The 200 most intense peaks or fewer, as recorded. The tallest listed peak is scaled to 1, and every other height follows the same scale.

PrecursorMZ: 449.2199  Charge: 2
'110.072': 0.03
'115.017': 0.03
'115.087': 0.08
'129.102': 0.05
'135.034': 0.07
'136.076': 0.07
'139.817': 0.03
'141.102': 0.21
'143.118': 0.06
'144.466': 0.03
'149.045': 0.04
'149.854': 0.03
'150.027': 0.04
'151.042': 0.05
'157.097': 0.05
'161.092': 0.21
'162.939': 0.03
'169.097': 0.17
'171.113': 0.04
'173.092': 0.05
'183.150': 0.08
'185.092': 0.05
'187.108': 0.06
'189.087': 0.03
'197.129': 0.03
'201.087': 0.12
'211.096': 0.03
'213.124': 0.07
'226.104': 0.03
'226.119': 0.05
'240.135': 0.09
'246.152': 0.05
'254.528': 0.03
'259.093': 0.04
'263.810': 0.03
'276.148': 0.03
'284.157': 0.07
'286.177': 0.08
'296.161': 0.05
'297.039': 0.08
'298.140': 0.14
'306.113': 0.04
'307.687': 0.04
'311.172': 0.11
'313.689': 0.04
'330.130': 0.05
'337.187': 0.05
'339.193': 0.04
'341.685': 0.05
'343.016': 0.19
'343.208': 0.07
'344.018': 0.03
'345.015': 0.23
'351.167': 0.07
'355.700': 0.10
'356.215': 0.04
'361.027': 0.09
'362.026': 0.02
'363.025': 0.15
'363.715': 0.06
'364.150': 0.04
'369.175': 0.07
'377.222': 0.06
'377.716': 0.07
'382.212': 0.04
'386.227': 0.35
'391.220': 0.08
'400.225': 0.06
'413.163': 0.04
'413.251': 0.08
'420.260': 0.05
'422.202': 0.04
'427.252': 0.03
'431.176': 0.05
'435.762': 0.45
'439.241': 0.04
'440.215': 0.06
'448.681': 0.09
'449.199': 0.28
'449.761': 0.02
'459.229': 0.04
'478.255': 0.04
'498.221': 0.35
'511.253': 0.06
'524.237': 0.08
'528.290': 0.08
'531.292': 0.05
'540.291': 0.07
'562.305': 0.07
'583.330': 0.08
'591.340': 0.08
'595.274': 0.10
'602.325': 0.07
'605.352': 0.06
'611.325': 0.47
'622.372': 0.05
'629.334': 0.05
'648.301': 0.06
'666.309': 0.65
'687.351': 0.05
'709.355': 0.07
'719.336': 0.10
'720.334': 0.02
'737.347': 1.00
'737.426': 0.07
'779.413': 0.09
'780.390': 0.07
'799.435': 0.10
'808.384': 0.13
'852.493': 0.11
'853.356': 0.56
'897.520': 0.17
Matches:
  APAEEPAAAA 98%
Theoretical neutral mass: 896.4240 Da | Intensity explained: 35% | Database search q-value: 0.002
Peaks accounted for: b8 737.347, b7 666.309, b5 498.221, y2 161.092, a2 141.102, b2 169.097, int PAE 298.140, b9 808.384, int PAAA 311.172, b8-H2O 719.336, b6 595.274, b3 240.135, int PAEEP 524.237, a8 709.355, b4-H2O 351.167, a9 780.390, b4 369.175, prec-H2O^2 440.215, b7-H2O 648.301, y6-H2O 511.253, int AEE 330.130, b8-H2O+i 720.334
Likely also present: RPSQAAPAV, 2+, precursor 448.75. Ions: y3 286.177, b5 540.291, b6 611.325, b8 779.413

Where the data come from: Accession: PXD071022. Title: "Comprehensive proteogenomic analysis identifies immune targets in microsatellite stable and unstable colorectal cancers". Taxon: Homo sapiens. No protease was added before measurement. Mass spectrometer used: Orbitrap Ascend.